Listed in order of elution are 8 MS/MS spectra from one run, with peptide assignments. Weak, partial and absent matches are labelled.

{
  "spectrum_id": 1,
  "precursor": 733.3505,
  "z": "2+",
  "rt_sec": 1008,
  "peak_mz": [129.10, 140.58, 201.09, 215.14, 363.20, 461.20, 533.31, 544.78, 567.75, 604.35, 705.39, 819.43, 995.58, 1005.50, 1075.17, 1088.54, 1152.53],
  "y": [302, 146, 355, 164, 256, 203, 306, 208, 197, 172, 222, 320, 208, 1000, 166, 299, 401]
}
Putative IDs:
1) AEIM(+15.99)GENTAGLSTR (good)
Precursor mass error: -1.0 ppm; Order not shown by the fragments: A1-E2, G5-E6, T8-A9, G10-L11, S12-R14
Fragment annotation:
  201.09 b2
  363.20 y3
  461.20 b4
  533.31 y5
  705.39 y7
  819.43 y8
  1005.50 y10
  1088.54 y11-CH4SO
  1152.53 y11

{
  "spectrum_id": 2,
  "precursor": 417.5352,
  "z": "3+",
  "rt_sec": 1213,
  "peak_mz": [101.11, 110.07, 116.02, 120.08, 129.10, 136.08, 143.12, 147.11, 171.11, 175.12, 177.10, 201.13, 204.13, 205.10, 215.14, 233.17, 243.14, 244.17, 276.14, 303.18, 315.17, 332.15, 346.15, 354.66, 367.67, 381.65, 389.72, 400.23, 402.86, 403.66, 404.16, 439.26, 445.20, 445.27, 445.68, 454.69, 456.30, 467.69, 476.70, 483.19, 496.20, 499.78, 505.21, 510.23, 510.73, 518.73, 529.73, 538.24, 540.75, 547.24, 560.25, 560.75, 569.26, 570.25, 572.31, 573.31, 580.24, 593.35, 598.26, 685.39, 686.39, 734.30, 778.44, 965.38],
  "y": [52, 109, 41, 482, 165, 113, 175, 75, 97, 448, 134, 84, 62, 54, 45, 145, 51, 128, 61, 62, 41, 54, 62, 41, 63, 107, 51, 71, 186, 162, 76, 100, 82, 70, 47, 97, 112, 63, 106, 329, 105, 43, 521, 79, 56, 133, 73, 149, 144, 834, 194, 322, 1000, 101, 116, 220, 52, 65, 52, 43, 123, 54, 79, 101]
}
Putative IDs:
1) LGFTPHDIQGK plus a calcium ion in place of two protons (+37.947 Da), site not determined (good)
Fragment annotation:
  101.11 immonium K
  110.07 immonium H
  120.08 immonium F
  129.10 y1-H2O
  143.12 a2
  147.11 y1
  171.11 b2
  204.13 y2
  315.17 y3-NH3
  403.66 b7(2+)
  445.27 y4
  540.75 y9(2+)
  560.25 y10-H2O(2+)
  569.26 y10(2+)
  580.24 y5-H2O
  598.26 y5

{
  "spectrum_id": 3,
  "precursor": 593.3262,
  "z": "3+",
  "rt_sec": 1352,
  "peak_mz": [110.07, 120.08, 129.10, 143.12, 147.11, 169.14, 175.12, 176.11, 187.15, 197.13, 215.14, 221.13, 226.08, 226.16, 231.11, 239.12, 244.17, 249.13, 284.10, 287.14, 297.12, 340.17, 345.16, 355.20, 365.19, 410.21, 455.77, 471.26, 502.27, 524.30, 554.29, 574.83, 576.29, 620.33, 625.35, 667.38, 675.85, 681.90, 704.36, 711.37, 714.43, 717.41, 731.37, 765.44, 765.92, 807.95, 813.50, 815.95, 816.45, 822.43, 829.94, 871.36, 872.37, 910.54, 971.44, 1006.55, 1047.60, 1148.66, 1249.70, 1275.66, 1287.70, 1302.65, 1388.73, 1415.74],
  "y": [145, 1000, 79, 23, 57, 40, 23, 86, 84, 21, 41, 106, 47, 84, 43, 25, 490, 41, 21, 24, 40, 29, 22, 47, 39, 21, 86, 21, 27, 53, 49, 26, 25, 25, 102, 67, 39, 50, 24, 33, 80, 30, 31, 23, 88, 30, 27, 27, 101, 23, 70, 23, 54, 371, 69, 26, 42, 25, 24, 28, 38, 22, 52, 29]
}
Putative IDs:
1) FT(-18.01)NALTTHPVTGQALPK (tentative)
Fragment annotation:
  110.07 immonium H
  120.08 immonium F
  129.10 y1-H2O
  147.11 y1
  169.14 int PV-CO
  187.15 int LT-CO
  197.13 int PV
  215.14 int LT
  226.16 y2-H2O
  231.11 b2
  239.12 int TH
  244.17 y2
  287.14 int TGQ
  340.17 int TTH
  345.16 b3
  455.77 y9(2+)
  524.30 y10(2+)
  554.29 int PVTGQA
  574.83 y11(2+)
  625.35 y12(2+)
  675.85 b13(2+)
  681.90 y13(2+)
  711.37 b14(2+)
  714.43 y7
  717.41 y14(2+)
  731.37 b7
  765.44 y15-H2O(2+)
  765.92 y15-NH3(2+)
  813.50 y8
  815.95 y16(2+)
  816.45 b16(2+)
  910.54 y9
  1047.60 y10
  1148.66 y11
  1249.70 y12

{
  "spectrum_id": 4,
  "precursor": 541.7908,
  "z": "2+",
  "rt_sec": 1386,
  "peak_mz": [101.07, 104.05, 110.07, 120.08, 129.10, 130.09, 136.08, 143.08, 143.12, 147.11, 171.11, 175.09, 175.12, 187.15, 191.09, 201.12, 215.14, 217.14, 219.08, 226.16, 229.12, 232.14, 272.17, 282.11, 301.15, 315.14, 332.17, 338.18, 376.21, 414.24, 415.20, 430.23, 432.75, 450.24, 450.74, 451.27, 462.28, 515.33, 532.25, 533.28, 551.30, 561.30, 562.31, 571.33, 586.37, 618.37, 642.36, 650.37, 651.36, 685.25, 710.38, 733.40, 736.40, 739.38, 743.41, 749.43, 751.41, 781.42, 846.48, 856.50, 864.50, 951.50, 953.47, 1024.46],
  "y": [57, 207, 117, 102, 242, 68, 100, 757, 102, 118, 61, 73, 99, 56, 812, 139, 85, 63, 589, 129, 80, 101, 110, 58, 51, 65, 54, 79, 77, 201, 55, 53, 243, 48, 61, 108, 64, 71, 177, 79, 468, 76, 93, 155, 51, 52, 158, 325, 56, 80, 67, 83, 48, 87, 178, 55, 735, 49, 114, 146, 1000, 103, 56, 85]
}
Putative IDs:
1) SMLTVHID(-18.01)GK (good)
Precursor mass error: +7.4 ppm; Order not shown by the fragments: S1-M2, D8-G9
Fragment annotation:
  104.05 immonium M
  110.07 immonium H
  129.10 y1-H2O
  130.09 y1-NH3
  147.11 y1
  187.15 int LT-CO
  191.09 a2
  201.12 int TV
  215.14 int LT
  219.08 b2
  301.15 y3
  332.17 b3
  338.18 int TVH
  376.21 y7(2+)
  414.24 y4
  415.20 b4-H2O
  432.75 y8(2+)
  533.28 y5-H2O
  551.30 y5
  650.37 y6
  733.40 y7-H2O
  751.41 y7
  846.48 y8-H2O
  864.50 y8

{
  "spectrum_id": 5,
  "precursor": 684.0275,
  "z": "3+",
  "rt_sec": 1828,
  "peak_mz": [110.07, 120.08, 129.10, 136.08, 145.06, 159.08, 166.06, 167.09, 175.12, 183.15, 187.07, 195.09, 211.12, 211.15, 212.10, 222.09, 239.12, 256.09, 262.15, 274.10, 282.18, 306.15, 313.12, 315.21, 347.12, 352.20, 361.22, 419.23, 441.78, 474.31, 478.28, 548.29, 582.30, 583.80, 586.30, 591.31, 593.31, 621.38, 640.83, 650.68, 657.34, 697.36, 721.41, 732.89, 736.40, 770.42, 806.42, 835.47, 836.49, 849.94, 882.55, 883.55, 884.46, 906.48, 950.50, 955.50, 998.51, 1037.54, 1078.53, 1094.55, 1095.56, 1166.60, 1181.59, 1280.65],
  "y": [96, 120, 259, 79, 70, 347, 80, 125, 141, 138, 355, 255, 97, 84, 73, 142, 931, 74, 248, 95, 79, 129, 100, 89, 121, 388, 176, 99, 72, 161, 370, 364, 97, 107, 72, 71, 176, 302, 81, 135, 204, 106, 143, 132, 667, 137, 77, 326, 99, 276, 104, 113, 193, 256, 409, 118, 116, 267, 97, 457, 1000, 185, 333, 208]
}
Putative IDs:
1) THLSFALNAPNYKDFGVR (firm)
Precursor mass error: +8.5 ppm; Order not shown by the fragments: T1-H2, F15-V17
Fragment annotation:
  110.07 immonium H
  120.08 immonium F
  136.08 immonium Y
  175.12 y1
  211.12 a2
  212.10 int PN
  239.12 b2
  306.15 int SFA
  352.20 b3
  419.23 int LSFA
  478.28 y4
  548.29 y9(2+)
  583.80 b11(2+)
  586.30 b5
  593.31 y5
  640.83 y11(2+)
  657.34 b6
  697.36 y12(2+)
  721.41 y6
  732.89 y13(2+)
  770.42 b7
  806.42 y14(2+)
  849.94 y15(2+)
  884.46 b8
  906.48 y16(2+)
  955.50 b9
  998.51 y8
  1078.53 y9-NH3
  1095.56 y9
  1166.60 b11
  1280.65 y11

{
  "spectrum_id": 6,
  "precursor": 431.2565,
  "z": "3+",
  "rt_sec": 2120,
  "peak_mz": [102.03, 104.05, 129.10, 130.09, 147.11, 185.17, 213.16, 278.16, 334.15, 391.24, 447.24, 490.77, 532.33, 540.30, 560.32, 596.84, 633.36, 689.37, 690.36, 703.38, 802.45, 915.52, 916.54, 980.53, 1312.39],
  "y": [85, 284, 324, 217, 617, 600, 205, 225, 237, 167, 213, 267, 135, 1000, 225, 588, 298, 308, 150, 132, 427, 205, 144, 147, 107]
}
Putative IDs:
1) VLVD(-18.01)HLLELMK (fair)
Fragment annotation:
  104.05 immonium M
  129.10 y1-H2O
  130.09 y1-NH3
  147.11 y1
  185.17 a2
  213.16 b2
  278.16 y2
  334.15 int VD(-18.01)H
  391.24 y3
  447.24 int LVD(-18.01)H
  490.77 y8(2+)
  540.30 y9(2+)
  596.84 y10(2+)
  980.53 y8

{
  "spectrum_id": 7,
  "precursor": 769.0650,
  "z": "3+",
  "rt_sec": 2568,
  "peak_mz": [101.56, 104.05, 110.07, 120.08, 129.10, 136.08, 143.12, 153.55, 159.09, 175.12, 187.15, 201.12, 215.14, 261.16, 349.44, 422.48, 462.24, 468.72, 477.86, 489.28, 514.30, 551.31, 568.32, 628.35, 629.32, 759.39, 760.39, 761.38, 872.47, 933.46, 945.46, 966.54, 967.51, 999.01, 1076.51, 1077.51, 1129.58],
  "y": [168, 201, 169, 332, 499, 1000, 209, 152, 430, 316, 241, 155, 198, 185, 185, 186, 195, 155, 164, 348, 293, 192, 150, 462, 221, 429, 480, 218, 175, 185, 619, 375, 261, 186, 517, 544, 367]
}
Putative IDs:
1) DGIIKAPVDGYVMWMNPELR via the M+1 peak (good)
Order not shown by the fragments: D1-G10, P17-L19
Fragment annotation:
  104.05 immonium M
  136.08 immonium Y
  159.09 immonium W
  175.12 y1
  514.30 y4
  628.35 y5
  759.39 y6
  760.39 y6+i
  945.46 y7
  966.54 b10
  1076.51 y8
  1077.51 y8+i
  1129.58 b11

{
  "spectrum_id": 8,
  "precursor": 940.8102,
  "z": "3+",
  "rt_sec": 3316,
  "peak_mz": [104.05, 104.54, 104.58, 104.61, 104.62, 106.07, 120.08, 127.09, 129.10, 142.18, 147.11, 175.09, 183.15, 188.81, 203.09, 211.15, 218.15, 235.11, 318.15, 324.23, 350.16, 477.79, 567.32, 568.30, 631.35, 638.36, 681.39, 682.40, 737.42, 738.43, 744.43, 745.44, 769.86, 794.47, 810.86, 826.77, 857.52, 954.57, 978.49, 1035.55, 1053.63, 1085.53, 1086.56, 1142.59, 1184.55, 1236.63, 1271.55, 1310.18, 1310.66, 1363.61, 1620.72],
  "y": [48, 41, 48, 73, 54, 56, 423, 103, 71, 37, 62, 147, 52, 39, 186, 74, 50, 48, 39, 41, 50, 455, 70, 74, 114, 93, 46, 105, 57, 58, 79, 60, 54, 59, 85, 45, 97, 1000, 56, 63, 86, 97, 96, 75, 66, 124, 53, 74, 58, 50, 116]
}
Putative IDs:
1) AMFSTLTNVNFDAADFVPLINEAVAK with a sodium ion in place of a proton (+21.982 Da); the site is not settled (tentative)
Fragment annotation:
  104.05 immonium M
  120.08 immonium F
  129.10 y1-H2O
  147.11 y1
  175.09 a2
  183.15 int PL-CO
  203.09 b2
  211.15 int PL
  218.15 y2
  235.11 int FS
  350.16 b3
  477.79 y9(2+)
  567.32 int PLINE
  631.35 y6
  638.36 int PLINEA
  744.43 y7
  857.52 y8
  954.57 y9
  1053.63 y10
  1085.53 y20(2+)
  1363.61 b12
  1620.72 b15

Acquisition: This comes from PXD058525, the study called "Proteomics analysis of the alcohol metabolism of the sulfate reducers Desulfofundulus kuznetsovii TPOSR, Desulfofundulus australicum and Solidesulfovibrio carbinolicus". The sample: material: cells; genotype: wild type; treatment: electron donor: methanol; dose: 20 mM; medium: sulfate basal medium with cobalt and vitamin B12; time: mid-exponential phase. The proteins were cleaved with trypsin. Spectra were recorded on Orbitrap Exploris 480 using HCD fragmentation.